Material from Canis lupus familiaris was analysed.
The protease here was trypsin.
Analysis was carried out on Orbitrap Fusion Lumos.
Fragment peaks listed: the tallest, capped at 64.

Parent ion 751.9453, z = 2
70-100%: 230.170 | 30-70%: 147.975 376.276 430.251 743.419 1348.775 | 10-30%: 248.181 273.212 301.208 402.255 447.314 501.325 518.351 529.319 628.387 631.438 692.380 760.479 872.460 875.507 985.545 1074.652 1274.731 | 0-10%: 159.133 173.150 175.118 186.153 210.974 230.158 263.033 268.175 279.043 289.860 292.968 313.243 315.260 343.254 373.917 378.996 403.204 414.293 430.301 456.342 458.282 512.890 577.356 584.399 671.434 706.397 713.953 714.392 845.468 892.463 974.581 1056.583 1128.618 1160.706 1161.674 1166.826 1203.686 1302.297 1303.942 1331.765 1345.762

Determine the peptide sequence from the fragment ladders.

Precursor (2+) at m/z 751.9453: neutral mass 1501.876 Da.

y series, read from the C-terminus, beginning at water plus a proton (19.018):
y1 376.276: +357.258 = K(+229.16)
y2 447.314: +71.038 = A
y3 518.351: +71.037 = A
y4 631.438: +113.087 = L/I
y5 760.479: +129.041 = E
y6 875.507: +115.028 = D
y7 974.581: +99.074 = V
Intact peptide (MH+) less the final y ion: 528.30 = residues not identified by this step

b series, N-terminal residue first, counted from a proton (1.007):
b1 301.208: +300.201 = A with the terminal +229.16
b2 430.251: +129.043 = E
b3 529.319: +99.068 = V
b4 628.387: +99.068 = V
b5 743.419: +115.032 = D
b6 872.460: +129.041 = E
b7 985.545: +113.085 = L/I
b8 1056.583: +71.038 = A
Step from the final b ion to the whole peptide (MH+ - H2O): 428.29 = a gap (could be A + K(+229.16), in either order)

Peptide: [TMT6plex]-AEVVDEIAAK[TMT6plex] | calculated mass: 1501.876 Da. The mass differences alone cannot distinguish L from I.

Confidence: confident
Ion assignments: 230.170 = tag ion | 273.212 = a1 | 301.208 = b1 | 376.276 = y1 | 402.255 = a2 | 430.251 = b2 | 447.314 = y2 | 501.325 = a3 | 518.351 = y3 | 529.319 = b3 | 628.387 = b4 | 631.438 = y4 | 743.419 = b5 | 760.479 = y5 | 872.460 = b6 | 875.507 = y6 | 974.581 = y7 | 985.545 = b7 | 1056.583 = b8